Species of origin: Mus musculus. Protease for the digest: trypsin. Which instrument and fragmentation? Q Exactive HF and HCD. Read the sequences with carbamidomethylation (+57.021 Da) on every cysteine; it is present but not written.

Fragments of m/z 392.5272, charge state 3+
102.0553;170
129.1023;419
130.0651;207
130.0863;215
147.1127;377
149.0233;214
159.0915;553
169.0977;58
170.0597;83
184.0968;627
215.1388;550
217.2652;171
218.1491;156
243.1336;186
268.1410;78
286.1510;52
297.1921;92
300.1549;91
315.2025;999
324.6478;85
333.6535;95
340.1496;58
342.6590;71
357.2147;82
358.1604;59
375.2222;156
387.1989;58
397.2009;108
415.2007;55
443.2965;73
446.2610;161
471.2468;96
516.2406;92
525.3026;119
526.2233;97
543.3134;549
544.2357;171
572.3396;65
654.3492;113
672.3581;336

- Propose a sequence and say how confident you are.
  {"EREEWAK[Succinyl]K": "confident, 99%"}

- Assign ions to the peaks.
  147.1127: y1, 375.2222: y2, 446.2610: y3, 286.1510: b2, 544.2357: b4, 129.1023: y1-H2O, 130.0863: y1-NH3, 357.2147: y2-H2O, 268.1410: b2-H2O, 526.2233: b4-H2O, 102.0553: a1, 387.1989: a3, 516.2406: a4, 159.0915: W immonium

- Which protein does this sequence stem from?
  Cytochrome b-c1 complex subunit 7 (Uqcrb, Q9D855), residues 104 to 111.

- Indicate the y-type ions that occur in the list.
  y1, y2 and y3.

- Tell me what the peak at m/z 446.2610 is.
  For m/z 446.2610, the assignment is y3: the last 3 residues (AKK), charge 1+.